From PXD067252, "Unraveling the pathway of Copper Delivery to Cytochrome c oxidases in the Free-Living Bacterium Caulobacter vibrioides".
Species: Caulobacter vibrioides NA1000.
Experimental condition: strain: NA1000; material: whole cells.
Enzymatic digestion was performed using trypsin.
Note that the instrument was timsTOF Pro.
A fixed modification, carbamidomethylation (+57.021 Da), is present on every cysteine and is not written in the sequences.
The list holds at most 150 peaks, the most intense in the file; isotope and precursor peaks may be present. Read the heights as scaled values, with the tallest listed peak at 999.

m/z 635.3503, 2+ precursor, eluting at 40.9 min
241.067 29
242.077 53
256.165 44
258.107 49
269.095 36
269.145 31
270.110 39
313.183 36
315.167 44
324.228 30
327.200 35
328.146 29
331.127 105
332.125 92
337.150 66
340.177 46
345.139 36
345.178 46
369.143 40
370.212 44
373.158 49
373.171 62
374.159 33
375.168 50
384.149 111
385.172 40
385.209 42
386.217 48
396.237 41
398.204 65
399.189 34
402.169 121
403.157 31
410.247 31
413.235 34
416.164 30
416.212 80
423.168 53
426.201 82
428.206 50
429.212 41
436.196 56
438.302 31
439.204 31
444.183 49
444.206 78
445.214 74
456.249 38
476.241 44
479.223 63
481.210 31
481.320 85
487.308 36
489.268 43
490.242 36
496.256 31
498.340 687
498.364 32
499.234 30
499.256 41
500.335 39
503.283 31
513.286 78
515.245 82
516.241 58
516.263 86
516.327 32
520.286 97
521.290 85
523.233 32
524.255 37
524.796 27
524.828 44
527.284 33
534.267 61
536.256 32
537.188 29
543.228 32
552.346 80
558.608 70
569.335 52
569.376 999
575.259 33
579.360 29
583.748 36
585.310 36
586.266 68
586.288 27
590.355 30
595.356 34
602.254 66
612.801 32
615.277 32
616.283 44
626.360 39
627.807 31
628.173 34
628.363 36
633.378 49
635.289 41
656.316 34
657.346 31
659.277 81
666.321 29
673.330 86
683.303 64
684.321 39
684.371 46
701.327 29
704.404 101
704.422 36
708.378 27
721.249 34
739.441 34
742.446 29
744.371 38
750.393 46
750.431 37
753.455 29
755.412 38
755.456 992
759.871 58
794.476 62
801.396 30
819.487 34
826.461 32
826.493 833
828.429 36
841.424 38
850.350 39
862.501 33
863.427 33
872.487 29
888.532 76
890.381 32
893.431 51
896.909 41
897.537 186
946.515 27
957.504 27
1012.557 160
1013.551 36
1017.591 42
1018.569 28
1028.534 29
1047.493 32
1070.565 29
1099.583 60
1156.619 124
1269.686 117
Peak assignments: y4 498.34 | y5 +A 569.38 | y6 +W 755.46 | y7 +A 826.49 | y8 +A 897.54 | y9 +D 1012.56 | y10 +S 1099.58 | y11 +G 1156.62 | b4 373.17 | b5 +A 444.21 | b6 +A 515.25 | b7 +W 701.33 | y5-17 552.35 | b5-18 426.20 | a4 345.18 | a5 416.21 | a7 673.33 | internal DAA 258.11 | internal PLL 324.23 | internal GSDA 331.13 | internal SDAA 345.14
Sequence: LGSDAAWAPLLR, 0.99
Molecular formula: C58H92N16O16
Monoisotopic mass: 1268.6877 Da
Explained intensity: 46%
Bond coverage: 8 of 11
From protein: NAD(FAD)-utilizing dehydrogenase (CCNA_00674, A0A0H3C4C5)
Taxon: Caulobacter vibrioides
Measured neutral mass: 1268.686 Da
Order not fixed by the main ion series: P9-R12